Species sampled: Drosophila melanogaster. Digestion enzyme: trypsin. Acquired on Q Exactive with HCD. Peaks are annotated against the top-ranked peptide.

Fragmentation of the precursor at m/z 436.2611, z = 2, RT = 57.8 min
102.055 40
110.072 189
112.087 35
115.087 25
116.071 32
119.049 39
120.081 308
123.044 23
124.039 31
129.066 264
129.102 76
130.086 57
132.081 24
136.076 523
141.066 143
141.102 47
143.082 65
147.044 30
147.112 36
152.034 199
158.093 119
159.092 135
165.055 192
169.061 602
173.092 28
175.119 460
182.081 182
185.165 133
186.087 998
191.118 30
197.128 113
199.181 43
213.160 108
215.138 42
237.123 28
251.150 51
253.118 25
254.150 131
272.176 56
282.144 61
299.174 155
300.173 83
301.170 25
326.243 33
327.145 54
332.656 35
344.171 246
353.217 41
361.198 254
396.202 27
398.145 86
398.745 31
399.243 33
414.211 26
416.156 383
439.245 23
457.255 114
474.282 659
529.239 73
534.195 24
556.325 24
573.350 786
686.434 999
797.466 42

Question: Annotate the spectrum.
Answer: 686.434 y5, 186.087 b2, 573.350 y4, 474.282 y3, 169.061 b2-NH3, 175.119 y1, 361.198 y2, 344.171 y2-NH3, 299.174 b3, 159.092 Imm-W, 185.165 internal LV-CO, 158.093 a2, 457.255 y3-NH3, 213.160 internal LV, 300.173 internal LW, 282.144 b3-NH3, 272.176 internal LW-CO, 797.466 y6-NH3, 112.087 Imm-R-NH3, 326.243 internal LVL, 556.325 y4-NH3

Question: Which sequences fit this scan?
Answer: GQLVLWR (secure, 99%)

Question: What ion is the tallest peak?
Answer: The identity of the m/z 686.434 peak is y5: the last 5 residues (LVLWR), charge 1+.